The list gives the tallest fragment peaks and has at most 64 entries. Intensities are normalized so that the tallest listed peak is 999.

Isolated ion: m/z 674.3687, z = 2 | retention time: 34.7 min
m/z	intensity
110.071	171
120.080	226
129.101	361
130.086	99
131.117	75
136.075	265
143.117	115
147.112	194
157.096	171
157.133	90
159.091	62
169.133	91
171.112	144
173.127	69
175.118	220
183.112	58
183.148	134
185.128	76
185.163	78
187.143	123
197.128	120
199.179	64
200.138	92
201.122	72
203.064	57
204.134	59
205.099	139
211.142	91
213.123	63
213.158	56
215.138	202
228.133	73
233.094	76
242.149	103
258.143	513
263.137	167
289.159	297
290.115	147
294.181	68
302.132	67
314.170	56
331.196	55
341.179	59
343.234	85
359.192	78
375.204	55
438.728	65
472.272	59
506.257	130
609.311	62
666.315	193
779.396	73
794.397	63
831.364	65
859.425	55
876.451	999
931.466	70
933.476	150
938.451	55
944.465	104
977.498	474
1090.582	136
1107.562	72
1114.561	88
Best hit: SGLITPIYVDNR
Certainty: 0.99
Could also be: nothing close
Modifications: none
Error: +2.5 ppm
Residues the ladder does not order: S1-L3, Y8-D10
Assigned peaks: y1 +R at 175.118; y2 +N at 289.159; y5 +YVD at 666.315; y6 +I at 779.396; y7 +P at 876.451; y7^2 at 438.728; y8 +T at 977.498; y9 +I at 1090.582; b3 +SGL at 258.143; b5 +IT at 472.272; y7-NH3 at 859.425; immonium Y at 136.075

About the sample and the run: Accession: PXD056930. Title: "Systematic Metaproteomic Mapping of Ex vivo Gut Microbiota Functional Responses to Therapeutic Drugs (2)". Conditions of this sample: organism: human gut metagenome; material: feces (ex vivo cultured gut microbiota). Enzyme: trypsin. Acquisition details: instrument Orbitrap Exploris 480, fragmentation HCD.